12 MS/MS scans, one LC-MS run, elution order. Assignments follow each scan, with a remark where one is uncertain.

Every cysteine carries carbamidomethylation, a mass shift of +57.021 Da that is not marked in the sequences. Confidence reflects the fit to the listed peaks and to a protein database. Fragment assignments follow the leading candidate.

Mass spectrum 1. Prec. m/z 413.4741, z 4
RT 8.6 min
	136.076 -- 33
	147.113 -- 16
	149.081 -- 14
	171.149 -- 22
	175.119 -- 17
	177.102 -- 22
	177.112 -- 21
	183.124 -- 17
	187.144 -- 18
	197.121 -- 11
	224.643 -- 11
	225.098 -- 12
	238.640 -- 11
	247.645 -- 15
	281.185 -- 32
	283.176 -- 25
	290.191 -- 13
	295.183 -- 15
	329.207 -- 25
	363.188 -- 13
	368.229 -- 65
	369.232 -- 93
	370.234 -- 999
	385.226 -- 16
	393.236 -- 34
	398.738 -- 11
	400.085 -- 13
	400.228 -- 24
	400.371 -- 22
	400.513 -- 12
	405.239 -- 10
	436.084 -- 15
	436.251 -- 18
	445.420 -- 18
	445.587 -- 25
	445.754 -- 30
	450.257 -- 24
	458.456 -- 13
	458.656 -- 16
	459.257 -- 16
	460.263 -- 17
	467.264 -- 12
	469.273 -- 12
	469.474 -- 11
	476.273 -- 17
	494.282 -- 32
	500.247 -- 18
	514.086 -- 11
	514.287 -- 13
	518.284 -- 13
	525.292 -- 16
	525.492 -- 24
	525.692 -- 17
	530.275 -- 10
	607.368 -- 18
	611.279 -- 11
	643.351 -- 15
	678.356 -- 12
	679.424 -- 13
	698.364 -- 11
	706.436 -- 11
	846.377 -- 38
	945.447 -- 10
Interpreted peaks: y1 = 147.113; b3(2+) = 197.121; b4-18(2+) = 238.640; b4(2+) = 247.645; b5-18(2+) = 295.183; y3 = 363.188; b3 = 393.236; b4-18 = 476.273; b4 = 494.282; y4 = 500.247; b5 = 607.368; y5-17 = 611.279; b6 = 706.436; y7 = 846.377; y8 = 945.447
Peptide: RVHTIVVSMQHSEK 90%
Modified residues: none
Theoretical neutral mass: 1649.8672 Da
Cleavages seen: 8 of 13
Measured neutral mass: 1649.867 Da

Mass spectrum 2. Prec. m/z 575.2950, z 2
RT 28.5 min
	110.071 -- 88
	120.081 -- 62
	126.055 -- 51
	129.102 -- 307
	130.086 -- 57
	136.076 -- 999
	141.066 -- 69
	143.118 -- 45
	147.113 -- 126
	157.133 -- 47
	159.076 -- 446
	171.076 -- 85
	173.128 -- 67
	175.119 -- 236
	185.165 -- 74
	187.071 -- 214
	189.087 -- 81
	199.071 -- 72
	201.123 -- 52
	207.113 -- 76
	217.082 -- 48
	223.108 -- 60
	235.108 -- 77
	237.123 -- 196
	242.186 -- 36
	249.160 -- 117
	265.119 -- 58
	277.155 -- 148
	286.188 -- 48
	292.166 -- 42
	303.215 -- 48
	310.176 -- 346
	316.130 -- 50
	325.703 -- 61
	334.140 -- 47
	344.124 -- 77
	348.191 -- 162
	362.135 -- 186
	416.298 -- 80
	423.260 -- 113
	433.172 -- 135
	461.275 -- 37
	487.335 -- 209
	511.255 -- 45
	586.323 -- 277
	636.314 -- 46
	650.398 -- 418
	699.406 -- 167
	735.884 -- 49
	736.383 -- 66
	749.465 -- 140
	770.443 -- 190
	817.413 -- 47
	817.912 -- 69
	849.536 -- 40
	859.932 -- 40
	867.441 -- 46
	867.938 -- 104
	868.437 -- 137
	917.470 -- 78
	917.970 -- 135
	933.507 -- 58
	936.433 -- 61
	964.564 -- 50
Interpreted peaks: y1-18 = 129.102; y1-17 = 130.086; Imm-Y = 136.076; y1 = 147.113; a2 = 189.087; b2-18 = 199.071; b2 = 217.082; y2-18 = 292.166; y2 = 310.176; internal YAI = 348.191; b3-18 = 362.135; y3 = 423.260; b4-18 = 433.172; internal AIYI = 461.275; internal YAIY = 511.255; y4 = 586.323; y5 = 699.406; y6 = 770.443; y7 = 933.507
Peptide: ESYAIYIYK 99%
Modified residues: none
Theoretical neutral mass: 1148.5754 Da
Cleavages seen: 7 of 8
Measured neutral mass: 1148.575 Da

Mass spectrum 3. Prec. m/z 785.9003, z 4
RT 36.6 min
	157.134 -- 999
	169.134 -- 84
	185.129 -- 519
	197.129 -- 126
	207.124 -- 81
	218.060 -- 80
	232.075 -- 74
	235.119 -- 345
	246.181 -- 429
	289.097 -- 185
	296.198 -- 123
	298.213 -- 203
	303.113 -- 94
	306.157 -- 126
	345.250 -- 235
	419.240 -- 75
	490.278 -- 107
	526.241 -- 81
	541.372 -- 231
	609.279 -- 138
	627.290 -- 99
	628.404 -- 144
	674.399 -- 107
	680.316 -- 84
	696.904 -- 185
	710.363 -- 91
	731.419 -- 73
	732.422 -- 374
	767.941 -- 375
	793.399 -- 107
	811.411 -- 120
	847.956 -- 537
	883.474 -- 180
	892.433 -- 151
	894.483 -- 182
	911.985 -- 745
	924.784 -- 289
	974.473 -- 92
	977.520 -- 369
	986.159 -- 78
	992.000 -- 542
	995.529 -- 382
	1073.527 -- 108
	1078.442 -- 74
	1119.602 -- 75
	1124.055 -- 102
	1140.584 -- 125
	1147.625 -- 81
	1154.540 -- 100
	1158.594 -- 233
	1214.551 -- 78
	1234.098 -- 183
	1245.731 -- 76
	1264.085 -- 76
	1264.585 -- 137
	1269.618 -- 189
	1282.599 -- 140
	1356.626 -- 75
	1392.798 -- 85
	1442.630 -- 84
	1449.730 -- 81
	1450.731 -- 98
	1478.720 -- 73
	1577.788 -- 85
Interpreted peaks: a2 = 157.134; internal PV-28 = 169.134; b2 = 185.129; internal PV = 197.129; internal PH-28 = 207.124; internal CG = 218.060; internal AC = 232.075; internal PH = 235.119; y2 = 246.181; internal CGA = 289.097; internal PVV = 296.198; b3 = 298.213; internal ACA = 303.113; internal APH = 306.157; y3 = 345.250; internal IAPH = 419.240; internal PHAGY = 526.241; y5 = 541.372; internal PHAGYT = 627.290; y6 = 628.404; b7 = 674.399; y12(2+) = 696.904; b8 = 731.419; y13(2+) = 732.422; y14(2+) = 767.941; y15(2+) = 847.956; y16(2+) = 883.474; y24(3+) = 892.433; b9 = 894.483; y17(2+) = 911.985; y25(3+) = 924.784; b10-18 = 977.520; y27(3+) = 986.159; y18(2+) = 992.000; b10 = 995.529; y19(2+) = 1073.527; y20(2+) = 1124.055; b11-18 = 1140.584; b11 = 1158.594; y22(2+) = 1234.098; y11 = 1245.731; y23(2+) = 1269.618; y12 = 1392.798; y27(2+) = 1478.720
Peptide: AIIAPHAGYTYCGACAAFAYRQVSPVVVK 99%
Modified residues: only the fixed ones
Theoretical neutral mass: 3139.5736 Da
Cleavages seen: 21 of 28
Measured neutral mass: 3139.572 Da

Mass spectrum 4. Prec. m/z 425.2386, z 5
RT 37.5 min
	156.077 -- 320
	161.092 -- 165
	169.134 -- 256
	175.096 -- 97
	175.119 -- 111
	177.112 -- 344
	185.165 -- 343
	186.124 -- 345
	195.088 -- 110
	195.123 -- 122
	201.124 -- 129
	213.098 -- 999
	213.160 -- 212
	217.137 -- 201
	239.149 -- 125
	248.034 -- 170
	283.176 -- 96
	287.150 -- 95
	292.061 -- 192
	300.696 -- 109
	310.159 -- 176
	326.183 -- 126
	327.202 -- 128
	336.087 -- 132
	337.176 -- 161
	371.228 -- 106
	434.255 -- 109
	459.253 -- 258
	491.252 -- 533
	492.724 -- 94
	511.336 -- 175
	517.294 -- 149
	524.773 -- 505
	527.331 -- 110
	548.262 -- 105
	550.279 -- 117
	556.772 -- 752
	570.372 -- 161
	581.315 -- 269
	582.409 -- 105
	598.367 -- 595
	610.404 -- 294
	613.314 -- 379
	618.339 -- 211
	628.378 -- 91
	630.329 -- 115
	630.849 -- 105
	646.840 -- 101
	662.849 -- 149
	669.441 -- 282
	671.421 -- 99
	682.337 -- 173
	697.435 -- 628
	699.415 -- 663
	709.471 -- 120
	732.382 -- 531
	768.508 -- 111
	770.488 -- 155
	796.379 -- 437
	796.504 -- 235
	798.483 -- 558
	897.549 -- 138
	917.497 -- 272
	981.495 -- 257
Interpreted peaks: a2 = 161.092; y3 = 434.255; y8-64(2+) = 459.253; y8(2+) = 491.252; y4-64 = 517.294; y9-64(2+) = 524.773; y9-17(2+) = 548.262; y9(2+) = 556.772; y10-64(2+) = 581.315; y10(2+) = 613.314; y5-64 = 618.339; b6 = 628.378; y11-64(2+) = 630.849; y11(2+) = 662.849; a7 = 671.421; y5 = 682.337; b7 = 699.415; y6-64 = 732.382; a8 = 770.488; y6 = 796.379; b8 = 798.483; b9 = 897.549; y8-64 = 917.497; y8 = 981.495
Peptide: TSLRGLAVVLMGKNTM(ox)MRK 80% or TSLRGLAVVLMGKNTMM(ox)RK 20%
Measured neutral mass: 2121.157 Da

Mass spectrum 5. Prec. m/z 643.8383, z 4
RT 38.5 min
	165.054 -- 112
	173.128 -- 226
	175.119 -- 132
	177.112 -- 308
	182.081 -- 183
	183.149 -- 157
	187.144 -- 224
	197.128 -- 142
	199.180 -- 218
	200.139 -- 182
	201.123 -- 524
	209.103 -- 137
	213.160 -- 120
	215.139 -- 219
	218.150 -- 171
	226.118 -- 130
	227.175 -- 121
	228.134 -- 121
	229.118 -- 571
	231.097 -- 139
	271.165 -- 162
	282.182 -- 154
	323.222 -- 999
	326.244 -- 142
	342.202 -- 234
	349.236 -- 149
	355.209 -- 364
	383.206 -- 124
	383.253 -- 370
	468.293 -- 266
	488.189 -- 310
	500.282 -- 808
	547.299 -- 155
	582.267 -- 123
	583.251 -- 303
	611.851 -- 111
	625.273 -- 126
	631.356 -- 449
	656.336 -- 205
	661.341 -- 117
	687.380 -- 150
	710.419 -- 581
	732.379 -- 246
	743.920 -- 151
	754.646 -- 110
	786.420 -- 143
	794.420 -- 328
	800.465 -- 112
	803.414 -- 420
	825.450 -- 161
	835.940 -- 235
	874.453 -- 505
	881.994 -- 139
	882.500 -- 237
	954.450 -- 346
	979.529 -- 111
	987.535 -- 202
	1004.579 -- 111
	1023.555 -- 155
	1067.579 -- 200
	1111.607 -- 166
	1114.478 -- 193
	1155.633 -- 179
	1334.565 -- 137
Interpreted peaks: y2-18 = 200.139; a2 = 201.123; y2 = 218.150; b2 = 229.118; b3 = 342.202; y3 = 355.209; y4 = 468.293; y5 = 631.356; y6 = 794.420; y7 = 954.450; y8 = 1114.478; y10 = 1334.565
Peptide: VELLAKKITELGYCCYYIHAK 99%
Modified residues: only the fixed ones
Theoretical neutral mass: 2571.3229 Da
Cleavages seen: 10 of 20
Measured neutral mass: 2571.324 Da

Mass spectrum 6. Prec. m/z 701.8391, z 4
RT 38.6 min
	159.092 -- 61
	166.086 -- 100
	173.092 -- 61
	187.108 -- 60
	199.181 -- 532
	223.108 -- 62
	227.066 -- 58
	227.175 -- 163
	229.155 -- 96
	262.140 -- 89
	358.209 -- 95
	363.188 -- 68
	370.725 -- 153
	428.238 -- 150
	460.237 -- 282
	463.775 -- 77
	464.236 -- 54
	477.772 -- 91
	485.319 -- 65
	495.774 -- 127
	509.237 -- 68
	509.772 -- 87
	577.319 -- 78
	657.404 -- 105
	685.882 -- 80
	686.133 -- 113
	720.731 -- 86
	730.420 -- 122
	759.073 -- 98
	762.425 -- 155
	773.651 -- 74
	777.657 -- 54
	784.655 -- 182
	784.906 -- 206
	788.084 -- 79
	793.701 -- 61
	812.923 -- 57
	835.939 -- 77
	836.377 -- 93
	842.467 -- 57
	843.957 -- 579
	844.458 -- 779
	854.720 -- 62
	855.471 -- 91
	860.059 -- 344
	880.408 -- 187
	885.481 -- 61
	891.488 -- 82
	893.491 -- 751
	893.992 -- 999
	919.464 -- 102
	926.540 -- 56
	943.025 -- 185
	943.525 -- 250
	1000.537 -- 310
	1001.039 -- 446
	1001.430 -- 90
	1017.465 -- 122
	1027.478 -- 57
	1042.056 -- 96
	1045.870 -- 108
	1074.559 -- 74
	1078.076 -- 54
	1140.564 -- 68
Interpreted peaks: y3-18(2+) = 173.092; a2 = 199.181; b2 = 227.175; y2 = 262.140; y3 = 363.188; y4 = 464.236; y9(2+) = 509.237; y5 = 577.319; y21(3+) = 836.377; y22(3+) = 860.059; y8 = 880.408; y9 = 1017.465
Peptide: LIAEDVQDRNVLCNFHGMDLTTDK 90%
Modified residues: only the fixed ones
Theoretical neutral mass: 2803.3269 Da
Cleavages seen: 8 of 23
Measured neutral mass: 2803.327 Da

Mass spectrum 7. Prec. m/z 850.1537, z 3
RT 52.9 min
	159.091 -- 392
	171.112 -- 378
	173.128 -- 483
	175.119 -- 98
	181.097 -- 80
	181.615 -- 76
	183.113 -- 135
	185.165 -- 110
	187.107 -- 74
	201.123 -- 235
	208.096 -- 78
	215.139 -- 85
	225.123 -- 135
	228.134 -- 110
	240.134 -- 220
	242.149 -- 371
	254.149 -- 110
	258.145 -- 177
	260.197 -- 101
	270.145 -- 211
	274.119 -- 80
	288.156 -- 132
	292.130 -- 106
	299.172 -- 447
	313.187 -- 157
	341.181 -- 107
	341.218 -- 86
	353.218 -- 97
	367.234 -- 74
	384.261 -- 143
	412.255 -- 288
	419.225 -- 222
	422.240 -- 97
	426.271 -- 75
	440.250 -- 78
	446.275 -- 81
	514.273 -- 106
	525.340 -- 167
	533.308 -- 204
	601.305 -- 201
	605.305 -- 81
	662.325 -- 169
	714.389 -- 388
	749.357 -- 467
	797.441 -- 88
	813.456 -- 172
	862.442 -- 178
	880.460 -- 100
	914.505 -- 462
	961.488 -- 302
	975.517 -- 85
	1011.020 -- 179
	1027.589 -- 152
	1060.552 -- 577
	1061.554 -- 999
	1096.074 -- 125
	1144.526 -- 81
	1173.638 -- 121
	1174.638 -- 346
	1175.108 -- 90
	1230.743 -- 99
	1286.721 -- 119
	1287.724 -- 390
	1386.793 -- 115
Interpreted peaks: y1 = 175.119; y4 = 514.273; y5 = 601.305; y6 = 714.389; y7 = 813.456; y8 = 914.505; y9 = 1027.589; b10 = 1230.743
Peptide: KKLIEYQTLLYQITVISPNQR 90%
Modified residues: none
Theoretical neutral mass: 2547.4425 Da
Cleavages seen: 8 of 20
Measured neutral mass: 2547.439 Da
Probable second peptide in the scan: IAGAVILPNLGGIYNGR, 2+, precursor 849.49. Ions: b3 = 242.149; b4 = 313.187; b5 = 412.255; b6 = 525.340; y10 = 1060.552; y11 = 1173.638; y12 = 1286.721

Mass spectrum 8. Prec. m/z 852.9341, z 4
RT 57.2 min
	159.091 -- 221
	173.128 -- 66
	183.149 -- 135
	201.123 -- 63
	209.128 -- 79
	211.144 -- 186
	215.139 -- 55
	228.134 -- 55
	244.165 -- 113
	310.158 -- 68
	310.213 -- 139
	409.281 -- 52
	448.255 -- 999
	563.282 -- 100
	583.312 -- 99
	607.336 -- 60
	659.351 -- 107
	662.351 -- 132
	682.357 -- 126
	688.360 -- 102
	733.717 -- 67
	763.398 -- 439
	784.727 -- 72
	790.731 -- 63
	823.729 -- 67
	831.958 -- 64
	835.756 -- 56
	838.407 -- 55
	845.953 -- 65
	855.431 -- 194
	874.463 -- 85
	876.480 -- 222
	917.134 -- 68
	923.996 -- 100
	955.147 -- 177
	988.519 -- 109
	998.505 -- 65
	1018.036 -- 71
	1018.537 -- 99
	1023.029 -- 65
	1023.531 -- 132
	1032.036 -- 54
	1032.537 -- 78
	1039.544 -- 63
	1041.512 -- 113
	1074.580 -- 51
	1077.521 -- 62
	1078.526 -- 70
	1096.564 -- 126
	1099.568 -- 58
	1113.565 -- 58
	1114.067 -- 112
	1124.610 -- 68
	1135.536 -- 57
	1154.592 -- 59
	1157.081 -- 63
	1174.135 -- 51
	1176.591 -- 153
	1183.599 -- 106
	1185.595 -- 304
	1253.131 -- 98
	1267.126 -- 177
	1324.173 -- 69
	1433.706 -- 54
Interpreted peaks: internal TV-28 = 173.128; internal TV = 201.123; internal LT = 215.139; internal VQ = 228.134; y4 = 448.255; y5 = 563.282; b16(3+) = 583.312; b18(3+) = 659.351; y6 = 662.351; b19(3+) = 688.360; y7 = 763.398; b22(3+) = 790.731; b15(2+) = 845.953; b16(2+) = 874.463; y8 = 876.480; b17(2+) = 923.996; b18(2+) = 988.519; b19-18(2+) = 1023.029; b19-17(2+) = 1023.531; b19(2+) = 1032.036; b19(2+) 13C = 1032.537; y9 = 1039.544; y10 = 1096.564; b20(2+) = 1113.565; b20(2+) 13C = 1114.067; b21(2+) = 1157.081; b22-18(2+) = 1176.591; y11 = 1183.599; b22(2+) = 1185.595; b23(2+) = 1267.126
Peptide: (pyro)-QEVQKLARVVGSQFHGVESYSGYLTVDPGFK 90%
Modified residues: cyclisation to pyroglutamate on the N-terminus
Theoretical neutral mass: 3407.7150 Da
Cleavages seen: 13 of 30
Measured neutral mass: 3407.707 Da

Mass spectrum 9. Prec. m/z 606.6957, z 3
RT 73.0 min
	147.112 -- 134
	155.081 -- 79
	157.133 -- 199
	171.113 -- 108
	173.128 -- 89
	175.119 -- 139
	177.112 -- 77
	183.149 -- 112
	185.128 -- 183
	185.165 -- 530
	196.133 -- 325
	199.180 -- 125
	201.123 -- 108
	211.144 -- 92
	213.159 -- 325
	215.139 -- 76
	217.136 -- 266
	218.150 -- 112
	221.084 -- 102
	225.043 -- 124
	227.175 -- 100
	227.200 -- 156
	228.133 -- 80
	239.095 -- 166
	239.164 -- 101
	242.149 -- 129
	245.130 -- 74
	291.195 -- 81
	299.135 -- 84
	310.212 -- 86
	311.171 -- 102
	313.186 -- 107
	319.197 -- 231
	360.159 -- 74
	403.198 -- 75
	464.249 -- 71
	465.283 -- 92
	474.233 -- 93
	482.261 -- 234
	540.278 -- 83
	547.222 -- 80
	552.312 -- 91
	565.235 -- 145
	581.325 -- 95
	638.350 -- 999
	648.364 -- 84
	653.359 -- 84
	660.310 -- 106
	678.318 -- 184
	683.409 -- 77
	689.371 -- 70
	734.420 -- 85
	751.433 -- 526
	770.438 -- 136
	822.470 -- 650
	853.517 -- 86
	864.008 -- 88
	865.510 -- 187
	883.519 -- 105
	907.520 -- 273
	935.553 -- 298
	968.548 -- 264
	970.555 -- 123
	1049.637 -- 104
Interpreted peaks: y1 = 147.112; internal LA-28 = 157.133; internal GL = 171.113; internal LA = 185.128; a2 = 185.165; internal LL-28 = 199.180; y2-17 = 201.123; b2 = 213.159; internal LT = 215.139; y2 = 218.150; internal LL = 227.175; internal GGL = 228.133; internal ALG = 242.149; y3 = 319.197; y4-18 = 464.249; y4 = 482.261; b7-18 = 552.312; y5 = 581.325; y6 = 638.350; b8 = 683.409; y7 = 751.433; b9 = 770.438; y8 = 822.470; b10-18 = 865.510; b10 = 883.519; y9 = 935.553; b12-18 = 1049.637
Peptide: VLTAAGGLSLLALGVYTAK 99%
Modified residues: none
Theoretical neutral mass: 1817.0662 Da
Cleavages seen: 12 of 18
Measured neutral mass: 1817.065 Da

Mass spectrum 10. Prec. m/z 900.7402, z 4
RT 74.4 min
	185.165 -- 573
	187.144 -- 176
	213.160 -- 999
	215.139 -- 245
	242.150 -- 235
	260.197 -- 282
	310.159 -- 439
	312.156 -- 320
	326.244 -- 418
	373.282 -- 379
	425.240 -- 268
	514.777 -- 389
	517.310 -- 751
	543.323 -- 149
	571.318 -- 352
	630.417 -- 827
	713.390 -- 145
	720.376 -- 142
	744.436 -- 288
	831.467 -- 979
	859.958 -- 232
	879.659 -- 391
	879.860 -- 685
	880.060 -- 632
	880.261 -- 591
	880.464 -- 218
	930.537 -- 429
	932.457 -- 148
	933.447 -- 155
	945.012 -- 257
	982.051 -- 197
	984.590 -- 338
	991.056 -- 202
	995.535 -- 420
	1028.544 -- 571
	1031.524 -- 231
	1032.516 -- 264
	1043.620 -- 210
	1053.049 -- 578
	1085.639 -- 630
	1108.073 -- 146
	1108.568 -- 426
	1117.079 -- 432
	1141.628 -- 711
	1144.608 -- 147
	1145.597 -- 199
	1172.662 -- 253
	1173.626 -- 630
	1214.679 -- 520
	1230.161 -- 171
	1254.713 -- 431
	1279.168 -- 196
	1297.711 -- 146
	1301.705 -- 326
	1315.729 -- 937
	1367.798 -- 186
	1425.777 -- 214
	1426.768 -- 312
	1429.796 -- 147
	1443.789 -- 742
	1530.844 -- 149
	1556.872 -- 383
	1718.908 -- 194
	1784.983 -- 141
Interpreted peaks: internal LV-28 = 185.165; a2 = 187.144; internal LV = 213.160; b2 = 215.139; internal QL = 242.150; b9(2+) = 514.777; y5 = 517.310; b10(2+) = 571.318; y7 = 744.436; y8 = 831.467; y16(2+) = 859.958; y9 = 930.537; y18(2+) = 945.012; y19(2+) = 995.535; b9 = 1028.544; y10 = 1043.620; y20(2+) = 1053.049; y21-18(2+) = 1108.073; y21-17(2+) = 1108.568; y21(2+) = 1117.079; b10 = 1141.628; y11 = 1172.662; y22(2+) = 1173.626; y23(2+) = 1230.161; b11 = 1254.713; b23(2+) = 1279.168; y12 = 1301.705; b12 = 1367.798; y13 = 1429.796; y14 = 1530.844; y16 = 1718.908
Peptide: ITTDKPLMQLIIQDTGIGMTKEELVSNLGTIAR 99%
Modified residues: none
Theoretical neutral mass: 3598.9314 Da
Cleavages seen: 18 of 32
Measured neutral mass: 3598.932 Da

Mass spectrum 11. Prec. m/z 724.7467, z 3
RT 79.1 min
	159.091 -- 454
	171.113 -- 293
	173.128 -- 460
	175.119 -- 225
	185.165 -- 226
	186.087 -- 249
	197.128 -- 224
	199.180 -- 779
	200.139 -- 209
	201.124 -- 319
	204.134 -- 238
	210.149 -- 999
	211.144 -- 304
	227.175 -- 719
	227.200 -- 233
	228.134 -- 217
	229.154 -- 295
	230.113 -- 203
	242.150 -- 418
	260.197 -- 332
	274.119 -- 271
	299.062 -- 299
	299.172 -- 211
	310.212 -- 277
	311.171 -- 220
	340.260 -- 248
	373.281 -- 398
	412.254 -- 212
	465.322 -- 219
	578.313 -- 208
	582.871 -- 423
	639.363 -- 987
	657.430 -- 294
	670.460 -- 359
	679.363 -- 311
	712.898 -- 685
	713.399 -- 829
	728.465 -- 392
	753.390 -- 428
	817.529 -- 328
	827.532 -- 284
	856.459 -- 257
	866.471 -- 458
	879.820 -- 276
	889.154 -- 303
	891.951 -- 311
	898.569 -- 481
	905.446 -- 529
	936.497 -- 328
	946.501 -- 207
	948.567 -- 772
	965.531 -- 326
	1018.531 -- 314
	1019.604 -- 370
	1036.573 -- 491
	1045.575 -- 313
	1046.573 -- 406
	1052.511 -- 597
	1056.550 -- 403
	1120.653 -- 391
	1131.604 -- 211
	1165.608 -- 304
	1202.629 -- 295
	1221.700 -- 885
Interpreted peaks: a2 = 199.180; y2 = 204.134; b2 = 227.175; internal AAV = 242.150; internal ALN = 299.172; b3 = 340.260; internal ALNL = 412.254; y6 = 657.430; b7 = 713.399; y7 = 728.465; b8-17 = 753.390; y8 = 827.532; y9 = 898.569; b11 = 1056.550
Peptide: ILLMQGGGTGQFAAVALNLIGK 90%
Modified residues: none
Theoretical neutral mass: 2171.2136 Da
Cleavages seen: 9 of 21
Measured neutral mass: 2171.218 Da

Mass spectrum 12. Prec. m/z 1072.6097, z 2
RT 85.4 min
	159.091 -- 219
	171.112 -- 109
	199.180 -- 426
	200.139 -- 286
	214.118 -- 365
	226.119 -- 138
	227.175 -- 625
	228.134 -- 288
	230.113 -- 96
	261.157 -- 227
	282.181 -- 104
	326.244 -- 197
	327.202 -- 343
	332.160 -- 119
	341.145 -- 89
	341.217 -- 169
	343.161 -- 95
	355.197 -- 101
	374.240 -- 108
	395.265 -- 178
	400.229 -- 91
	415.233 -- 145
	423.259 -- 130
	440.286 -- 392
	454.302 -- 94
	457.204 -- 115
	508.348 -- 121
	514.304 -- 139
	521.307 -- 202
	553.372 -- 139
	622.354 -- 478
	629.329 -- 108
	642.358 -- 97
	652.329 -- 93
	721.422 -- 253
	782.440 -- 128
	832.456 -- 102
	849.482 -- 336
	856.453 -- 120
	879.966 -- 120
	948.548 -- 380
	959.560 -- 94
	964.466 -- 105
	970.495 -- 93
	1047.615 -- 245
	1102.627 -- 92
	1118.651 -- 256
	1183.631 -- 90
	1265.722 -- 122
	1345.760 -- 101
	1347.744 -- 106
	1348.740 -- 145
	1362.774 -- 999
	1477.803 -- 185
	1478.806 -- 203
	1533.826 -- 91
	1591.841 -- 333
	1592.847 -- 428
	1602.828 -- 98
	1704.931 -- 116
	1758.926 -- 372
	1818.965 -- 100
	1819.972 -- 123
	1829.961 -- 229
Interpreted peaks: internal AV = 171.112; a2 = 199.180; internal NI-28 = 200.139; internal VN = 214.118; b2 = 227.175; internal NI = 228.134; y2 = 261.157; b3 = 326.244; internal LVN = 327.202; internal IND = 343.161; y3 = 374.240; internal PFAV = 415.233; b4-17 = 423.259; b4 = 440.286; internal NIND = 457.204; internal PFAVV = 514.304; y4 = 521.307; b5 = 553.372; y5 = 622.354; internal PFAVVQ = 642.358; y6 = 721.422; b7 = 782.440; y7-17 = 832.456; y7 = 849.482; y8 = 948.548; y9 = 1047.615; y10 = 1118.651; y11 = 1265.722; y12-17 = 1345.760; y12 = 1362.774; y13 = 1477.803; y13 13C = 1478.806; y14 = 1591.841; y14 13C = 1592.847; y15 = 1704.931; y16 = 1818.965; y16 13C = 1819.972
Peptide: LLVNINDPFAVVQVTFLNK 99%
Modified residues: none
Theoretical neutral mass: 2143.2041 Da
Cleavages seen: 16 of 18
Measured neutral mass: 2143.205 Da

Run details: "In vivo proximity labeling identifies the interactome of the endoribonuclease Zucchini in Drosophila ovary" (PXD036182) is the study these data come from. Taxon: Drosophila melanogaster. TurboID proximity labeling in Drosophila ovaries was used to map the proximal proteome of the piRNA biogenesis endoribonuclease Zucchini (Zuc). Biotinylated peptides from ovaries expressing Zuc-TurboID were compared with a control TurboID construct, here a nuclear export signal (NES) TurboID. Conditions of this sample: material: ovary; genotype: transgenic Zucchini-TurboID; treatment: bait: Zucchini-TurboID; extract: streptavidin-enriched biotinylated peptides. The digesting enzyme was trypsin. Instrument used: Orbitrap Eclipse. Fragmentation used: HCD.